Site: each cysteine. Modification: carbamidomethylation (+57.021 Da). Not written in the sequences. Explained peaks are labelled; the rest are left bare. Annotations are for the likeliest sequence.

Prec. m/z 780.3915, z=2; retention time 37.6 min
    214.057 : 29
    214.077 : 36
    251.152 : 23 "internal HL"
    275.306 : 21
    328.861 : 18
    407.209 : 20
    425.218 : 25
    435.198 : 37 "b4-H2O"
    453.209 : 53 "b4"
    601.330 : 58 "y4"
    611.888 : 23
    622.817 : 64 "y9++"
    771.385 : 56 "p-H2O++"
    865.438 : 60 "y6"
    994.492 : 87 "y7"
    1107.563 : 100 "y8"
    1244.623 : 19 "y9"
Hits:
  ESVHLETYPK(+72.02)ER (prob. 0.40)
  none of these (prob. 0.60)

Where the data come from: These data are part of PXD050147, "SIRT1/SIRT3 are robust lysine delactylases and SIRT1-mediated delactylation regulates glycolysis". Taxon: Homo sapiens. Experimental condition: strain: HepG2; material: cells; health: hepatoblastoma; genotype: wild type; extract: lysine lactylation peptide enrichment (pan anti-Kla). Proteolysis was carried out with trypsin. Instrument and fragmentation method: Q Exactive HF, HCD.